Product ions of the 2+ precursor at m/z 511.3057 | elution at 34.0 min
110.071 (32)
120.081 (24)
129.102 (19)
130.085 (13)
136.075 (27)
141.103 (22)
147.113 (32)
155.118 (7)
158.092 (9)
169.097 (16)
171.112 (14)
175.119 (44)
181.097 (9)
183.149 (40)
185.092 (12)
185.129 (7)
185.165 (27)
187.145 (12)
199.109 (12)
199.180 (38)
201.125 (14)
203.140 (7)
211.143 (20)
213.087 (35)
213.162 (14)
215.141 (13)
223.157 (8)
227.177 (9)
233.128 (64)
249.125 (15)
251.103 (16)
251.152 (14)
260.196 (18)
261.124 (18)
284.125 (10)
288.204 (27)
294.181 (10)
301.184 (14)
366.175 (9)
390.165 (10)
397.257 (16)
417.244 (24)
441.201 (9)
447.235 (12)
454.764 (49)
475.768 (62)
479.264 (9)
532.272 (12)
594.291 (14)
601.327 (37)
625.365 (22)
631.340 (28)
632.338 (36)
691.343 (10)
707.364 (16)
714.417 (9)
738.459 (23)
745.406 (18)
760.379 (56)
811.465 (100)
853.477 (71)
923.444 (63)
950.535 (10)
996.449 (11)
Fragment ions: y1-NH3 at 158.092 | y1 at 175.119 | a2 at 183.149 | b2 at 211.143 | y8 2+ at 454.764 | y5 at 601.327 | y6 at 714.417 | y7 at 811.465
Best hit: LPPLPTVER - firm, 99%
Modifications: none; Formula: C47H80N12O13; Monoisotopic mass: 1020.5968 Da; Mass error: +0.1 ppm; Matched intensity: 21%; Cleavages seen: 5 of 8; Protein match: Double-stranded RNA-binding protein Staufen homolog 1 (STAU1, A0AAA9S8L6); Location: 346-354; Taxon: Bos taurus; Neutral mass: 1020.597 Da

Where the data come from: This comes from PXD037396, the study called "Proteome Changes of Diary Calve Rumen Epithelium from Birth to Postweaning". Sample species: Bos taurus. The study follows how the rumen epithelium of dairy calves changes in protein make-up from birth to after weaning. Male Holstein calves were sampled at day 0, 30, 60 and 90 of age, five per age. Their rumen epithelium was profiled by label-free shotgun proteomics. Sample conditions: strain: Holstein; material: rumen epithelium. Cleaved with trypsin. Acquired on Q Exactive HF with HCD.